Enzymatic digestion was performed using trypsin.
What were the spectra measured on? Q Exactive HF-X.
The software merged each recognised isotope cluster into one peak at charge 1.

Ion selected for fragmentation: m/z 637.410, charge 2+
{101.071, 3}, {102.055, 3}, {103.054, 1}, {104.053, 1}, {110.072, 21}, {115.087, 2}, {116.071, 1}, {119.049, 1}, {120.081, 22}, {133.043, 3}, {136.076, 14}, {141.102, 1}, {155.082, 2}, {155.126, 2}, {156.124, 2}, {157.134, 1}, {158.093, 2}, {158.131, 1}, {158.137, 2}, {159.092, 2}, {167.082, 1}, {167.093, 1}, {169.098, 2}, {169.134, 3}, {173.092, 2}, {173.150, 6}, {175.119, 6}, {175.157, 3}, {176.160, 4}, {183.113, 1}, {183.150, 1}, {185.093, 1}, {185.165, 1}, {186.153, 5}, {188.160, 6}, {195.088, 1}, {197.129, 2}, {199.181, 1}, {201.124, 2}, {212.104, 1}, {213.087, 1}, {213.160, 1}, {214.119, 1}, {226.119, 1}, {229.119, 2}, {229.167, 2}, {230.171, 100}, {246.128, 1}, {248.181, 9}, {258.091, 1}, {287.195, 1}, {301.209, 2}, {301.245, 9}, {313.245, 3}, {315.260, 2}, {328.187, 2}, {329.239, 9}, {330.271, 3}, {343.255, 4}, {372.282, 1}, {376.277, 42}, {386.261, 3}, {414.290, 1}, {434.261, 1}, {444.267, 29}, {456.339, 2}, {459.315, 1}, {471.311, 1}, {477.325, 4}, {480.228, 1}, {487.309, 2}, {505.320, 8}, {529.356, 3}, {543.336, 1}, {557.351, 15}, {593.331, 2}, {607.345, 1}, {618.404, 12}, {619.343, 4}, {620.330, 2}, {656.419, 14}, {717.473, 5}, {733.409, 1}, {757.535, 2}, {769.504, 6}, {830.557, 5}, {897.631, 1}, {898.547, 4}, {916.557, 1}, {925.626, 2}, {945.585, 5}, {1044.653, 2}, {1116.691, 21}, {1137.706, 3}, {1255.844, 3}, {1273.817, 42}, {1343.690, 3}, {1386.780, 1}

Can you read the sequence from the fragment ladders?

The neutral mass is 1272.805 Da for the 2+ precursor at m/z 637.410.

y series, C-terminal end first, starting from the mass of water plus a proton (19.018):
y1 376.277: +357.259 = K(+229.16)
y2 505.320: +129.043 = E
y3 618.404: +113.084 = L/I
y4 717.473: +99.069 = V
y5 830.557: +113.084 = L/I
y6 945.585: +115.028 = D
Taking the last y ion from MH+ leaves 328.23 = V with the terminal +229.16

Reading from the N-terminal end, the b series starts at a proton (1.007):
b1 329.239: +328.232 = V with the terminal +229.16
b2 444.267: +115.028 = D
b3 557.351: +113.084 = L/I
b4 656.419: +99.068 = V
b5 769.504: +113.085 = L/I
b6 898.547: +129.043 = E
Delta mass, final b ion to full peptide (MH+ minus water): 357.26 = K(+229.16)

Assigned peptide [+229.1629]-VDLVLEK[+229.1629], theoretical mass 1272.806 Da. The ladders do not distinguish L from I.

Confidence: very strong
Peak annotations:
230.171  tag ion
376.277  y1
1273.817  prec
444.267  b2
557.351  b3
656.419  b4
618.404  y3
301.245  a1
329.239  b1
505.320  y2
769.504  b5
830.557  y5
717.473  y4
945.585  y6
898.547  b6
102.055  imm E
529.356  a3
487.309  y2-H2O
328.187  DLV internal